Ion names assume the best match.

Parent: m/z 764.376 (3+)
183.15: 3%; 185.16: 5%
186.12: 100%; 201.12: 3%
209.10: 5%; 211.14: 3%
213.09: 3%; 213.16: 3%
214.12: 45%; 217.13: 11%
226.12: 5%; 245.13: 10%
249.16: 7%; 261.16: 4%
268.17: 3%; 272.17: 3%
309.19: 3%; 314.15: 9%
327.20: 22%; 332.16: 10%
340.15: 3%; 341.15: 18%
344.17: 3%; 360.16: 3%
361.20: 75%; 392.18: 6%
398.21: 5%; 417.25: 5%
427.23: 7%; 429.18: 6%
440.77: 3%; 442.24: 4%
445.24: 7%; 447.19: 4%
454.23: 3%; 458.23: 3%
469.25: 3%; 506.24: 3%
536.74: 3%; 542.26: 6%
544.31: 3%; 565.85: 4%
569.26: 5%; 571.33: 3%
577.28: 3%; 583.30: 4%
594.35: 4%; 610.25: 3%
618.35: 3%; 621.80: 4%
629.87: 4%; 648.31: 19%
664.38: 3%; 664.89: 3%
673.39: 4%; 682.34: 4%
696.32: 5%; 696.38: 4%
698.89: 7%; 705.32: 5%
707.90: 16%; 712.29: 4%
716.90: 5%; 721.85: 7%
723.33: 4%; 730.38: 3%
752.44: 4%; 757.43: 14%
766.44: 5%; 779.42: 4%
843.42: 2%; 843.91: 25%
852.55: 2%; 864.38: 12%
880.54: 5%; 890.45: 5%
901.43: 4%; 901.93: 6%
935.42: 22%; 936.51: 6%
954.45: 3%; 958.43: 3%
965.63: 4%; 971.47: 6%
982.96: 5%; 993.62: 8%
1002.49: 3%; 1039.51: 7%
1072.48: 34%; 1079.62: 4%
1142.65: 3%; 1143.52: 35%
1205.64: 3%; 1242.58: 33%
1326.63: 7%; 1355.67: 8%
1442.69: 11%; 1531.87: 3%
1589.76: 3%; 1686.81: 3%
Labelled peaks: 361.20 = y2 +WR; 577.28 = y4 +TD; 648.31 = y5 +A; 864.38 = y7 +TD; 935.42 = y8 +A; 1072.48 = y9 +H; 536.74 = y9 2+; 1143.52 = y10 +A; 1242.58 = y11 +V; 621.80 = y11 2+; 1355.67 = y12 +I; 1442.69 = y13 +S; 721.85 = y13 2+; 1589.76 = y14 +F; 1686.81 = y15 +P; 843.91 = y15 2+; 901.43 = y16 2+ +D; 982.96 = y17 2+ +Y; 1039.51 = y18 2+ +L; 214.12 = b2 +NV; 327.20 = b3 +L; 344.17 = y2-NH3; 309.19 = b3-H2O; 186.12 = a2; 185.16 = int VL-CO; 201.12 = int SI; 209.10 = int AH; 213.09 = int DP; 213.16 = int VL; 217.13 = int PF-CO; 245.13 = int PF; 314.15 = int PFS-H2O; 332.16 = int PFS; 360.16 = int DPF; 392.18 = int LYD; 445.24 = int PFSI; 447.19 = int DPFS; 544.31 = int PFSIV; 901.93 = y16 2+ isotope
Proposed peptide: NVLYDPFSIVAHATDATDWR
Conf.: confident
Formula: C104H151N27O32
Bond coverage: 15 of 19
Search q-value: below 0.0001
Protein match: Oxidoreductase, FAD-binding (CT1139, Q8KDB5)
Species: Chlorobaculum tepidum

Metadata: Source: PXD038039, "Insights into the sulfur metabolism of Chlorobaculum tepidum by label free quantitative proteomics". The biological material was derived from Chlorobaculum tepidum TLS. Sample conditions: material: whole cell lysate; time: 40 hours post incubation. Peptides were generated by digestion with trypsin. Fragment ions were generated by HCD.